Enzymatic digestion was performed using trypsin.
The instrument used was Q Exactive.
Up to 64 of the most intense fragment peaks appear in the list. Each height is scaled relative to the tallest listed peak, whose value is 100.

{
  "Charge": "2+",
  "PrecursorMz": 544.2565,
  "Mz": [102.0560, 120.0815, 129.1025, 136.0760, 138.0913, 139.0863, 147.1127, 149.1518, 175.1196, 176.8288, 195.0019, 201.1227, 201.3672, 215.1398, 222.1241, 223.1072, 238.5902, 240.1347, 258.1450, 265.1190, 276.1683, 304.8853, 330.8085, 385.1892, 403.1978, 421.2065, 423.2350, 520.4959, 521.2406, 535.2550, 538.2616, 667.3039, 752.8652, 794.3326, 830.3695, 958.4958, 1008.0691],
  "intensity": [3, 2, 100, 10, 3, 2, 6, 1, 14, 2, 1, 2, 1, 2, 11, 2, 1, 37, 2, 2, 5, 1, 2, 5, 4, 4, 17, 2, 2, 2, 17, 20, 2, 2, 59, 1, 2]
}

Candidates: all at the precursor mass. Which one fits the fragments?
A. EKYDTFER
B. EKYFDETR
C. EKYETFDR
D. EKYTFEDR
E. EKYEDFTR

Chosen: E (EKYEDFTR).

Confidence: confident, 99%
Peak identities: 175.1196 -> y1, 276.1683 -> y2, 423.2350 -> y3, 538.2616 -> y4, 667.3039 -> y5, 830.3695 -> y6, 258.1450 -> b2, 421.2065 -> b3, 521.2406 -> y4-NH3, 240.1347 -> b2-H2O, 403.1978 -> b3-H2O, 794.3326 -> b6-H2O, 102.0560 -> a1, 535.2550 -> parent-H2O++, 120.0815 -> imm F, 136.0760 -> imm Y